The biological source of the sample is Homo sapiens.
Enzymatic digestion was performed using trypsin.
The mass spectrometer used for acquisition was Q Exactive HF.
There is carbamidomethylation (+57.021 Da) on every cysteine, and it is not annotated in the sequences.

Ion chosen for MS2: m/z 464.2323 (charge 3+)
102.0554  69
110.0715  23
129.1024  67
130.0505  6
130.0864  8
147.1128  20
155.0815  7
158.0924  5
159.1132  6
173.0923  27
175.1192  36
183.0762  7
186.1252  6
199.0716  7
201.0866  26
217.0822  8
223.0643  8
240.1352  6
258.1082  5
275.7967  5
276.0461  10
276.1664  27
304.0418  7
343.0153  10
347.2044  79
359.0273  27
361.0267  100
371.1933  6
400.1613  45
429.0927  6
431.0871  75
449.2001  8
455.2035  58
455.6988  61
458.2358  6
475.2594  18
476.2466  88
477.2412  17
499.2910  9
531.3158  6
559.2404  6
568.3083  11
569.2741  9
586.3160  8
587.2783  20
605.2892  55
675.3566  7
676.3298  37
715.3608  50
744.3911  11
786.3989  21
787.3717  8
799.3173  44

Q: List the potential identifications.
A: KQELSEAEQ[+0.9840]ATR
Confidence in the match: 0.98

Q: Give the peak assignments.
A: 102.0554 is E immonium, 158.0924 is y1-NH3, 175.1192 is y1, 240.1352 is b2-NH3, 276.1664 is y2, 347.2044 is y3, 371.1933 is internal QEL, 458.2358 is y4-H2O, 476.2466 is y4, 499.2910 is b4, 568.3083 is b5-H2O, 586.3160 is b5, 587.2783 is y5-H2O, 605.2892 is y5, 676.3298 is y6, 715.3608 is b6, 786.3989 is b7